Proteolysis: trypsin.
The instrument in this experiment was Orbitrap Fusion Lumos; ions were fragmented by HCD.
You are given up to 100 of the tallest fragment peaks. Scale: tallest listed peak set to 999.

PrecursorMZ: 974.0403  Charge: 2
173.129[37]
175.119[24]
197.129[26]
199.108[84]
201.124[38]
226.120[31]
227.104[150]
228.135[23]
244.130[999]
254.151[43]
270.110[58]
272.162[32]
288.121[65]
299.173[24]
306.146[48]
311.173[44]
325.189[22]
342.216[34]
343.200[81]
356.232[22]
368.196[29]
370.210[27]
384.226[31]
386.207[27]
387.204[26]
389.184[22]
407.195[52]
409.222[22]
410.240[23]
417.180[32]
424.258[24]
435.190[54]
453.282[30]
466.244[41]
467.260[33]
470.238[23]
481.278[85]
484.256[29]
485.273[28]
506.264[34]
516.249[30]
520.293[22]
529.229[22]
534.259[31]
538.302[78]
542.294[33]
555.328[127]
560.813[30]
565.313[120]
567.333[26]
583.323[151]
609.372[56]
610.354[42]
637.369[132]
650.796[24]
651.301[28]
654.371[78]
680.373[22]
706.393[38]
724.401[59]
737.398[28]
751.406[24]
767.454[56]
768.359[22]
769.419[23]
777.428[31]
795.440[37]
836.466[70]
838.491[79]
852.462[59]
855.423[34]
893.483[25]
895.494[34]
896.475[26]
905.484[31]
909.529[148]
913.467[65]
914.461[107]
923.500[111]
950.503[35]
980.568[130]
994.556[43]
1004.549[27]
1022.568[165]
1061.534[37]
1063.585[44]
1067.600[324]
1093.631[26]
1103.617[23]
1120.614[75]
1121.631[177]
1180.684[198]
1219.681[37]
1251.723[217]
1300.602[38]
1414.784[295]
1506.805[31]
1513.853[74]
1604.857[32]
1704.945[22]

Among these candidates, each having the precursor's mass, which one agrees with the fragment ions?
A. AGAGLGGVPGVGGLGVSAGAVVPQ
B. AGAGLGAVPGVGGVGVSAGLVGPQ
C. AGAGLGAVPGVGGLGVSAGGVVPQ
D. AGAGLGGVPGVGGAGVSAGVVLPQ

Pick A, AGAGLGGVPGVGGLGVSAGAVVPQ. Count the b and y ions that match: 14 for A, 6 for B, 5 for C and 9 for D.

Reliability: firm
Identified fragments:
226.120: y2-18
227.104: y2-17
228.135: internal-GLG
244.130: y2
254.151: internal-GVP
299.173: internal-GAGL
311.173: internal-GGVP
325.189: y3-18
342.216: a5
343.200: y3
368.196: internal-PGVGG
370.210: b5
409.222: b6-18
424.258: y4-18
466.244: b7-18
481.278: internal-PGVGGL
484.256: b7
555.328: a8
565.313: b8-18
583.323: b8
680.373: b9
737.398: b10
836.466: b11
893.483: b12
950.503: b13
1063.585: b14
1120.614: b15
1219.681: b16
1604.857: b21